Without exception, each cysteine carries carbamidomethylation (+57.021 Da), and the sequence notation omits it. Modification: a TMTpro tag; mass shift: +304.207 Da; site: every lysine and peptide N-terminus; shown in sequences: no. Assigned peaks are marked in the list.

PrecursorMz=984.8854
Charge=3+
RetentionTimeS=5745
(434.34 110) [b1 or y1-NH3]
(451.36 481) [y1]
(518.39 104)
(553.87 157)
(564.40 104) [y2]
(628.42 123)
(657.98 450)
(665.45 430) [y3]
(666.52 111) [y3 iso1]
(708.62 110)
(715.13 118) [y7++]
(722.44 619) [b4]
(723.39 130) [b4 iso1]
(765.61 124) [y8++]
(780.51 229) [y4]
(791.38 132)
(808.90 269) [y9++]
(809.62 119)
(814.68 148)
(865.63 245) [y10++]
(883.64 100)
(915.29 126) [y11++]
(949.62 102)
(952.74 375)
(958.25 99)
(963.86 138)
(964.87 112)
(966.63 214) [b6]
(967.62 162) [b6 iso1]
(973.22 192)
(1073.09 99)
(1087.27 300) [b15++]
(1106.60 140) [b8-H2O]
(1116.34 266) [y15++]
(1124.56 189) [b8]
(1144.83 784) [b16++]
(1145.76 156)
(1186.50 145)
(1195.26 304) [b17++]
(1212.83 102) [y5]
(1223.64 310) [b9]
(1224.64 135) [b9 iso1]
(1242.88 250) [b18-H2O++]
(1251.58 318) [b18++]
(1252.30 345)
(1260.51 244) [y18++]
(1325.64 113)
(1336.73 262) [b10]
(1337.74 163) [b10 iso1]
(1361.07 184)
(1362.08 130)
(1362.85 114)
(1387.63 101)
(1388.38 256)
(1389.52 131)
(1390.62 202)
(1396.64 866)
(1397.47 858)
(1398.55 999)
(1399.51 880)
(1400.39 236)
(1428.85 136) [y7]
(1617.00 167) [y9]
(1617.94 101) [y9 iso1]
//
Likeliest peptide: ESSNPFSAVISTSEKDTIK
Chance of being right: 99%
Modifications: only the fixed ones
Error: +2.4 ppm
Explained intensity: 48%
Source protein: inositol-1,4-bisphosphate 1-phosphatase (Inpp1, A0ABK0LV86)
Position in protein: 299-317
Organism: Rattus norvegicus
Measured neutral mass: 2951.634 Da
Order taken from the database: S2-N4, P5-F6, S7-A8, S13-E14

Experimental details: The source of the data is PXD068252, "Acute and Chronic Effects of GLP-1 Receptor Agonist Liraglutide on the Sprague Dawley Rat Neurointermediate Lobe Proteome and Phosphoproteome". Sample source (organism): Rattus norvegicus. Conditions of this sample: material: neurointermediate lobe of pituitary; strain: Sprague Dawley; fraction: 10. Proteolysis was carried out with trypsin. The instrument in this experiment was Orbitrap Fusion Lumos; ions were fragmented by CID. MS2 resolution: low (0.5 m/z tolerance).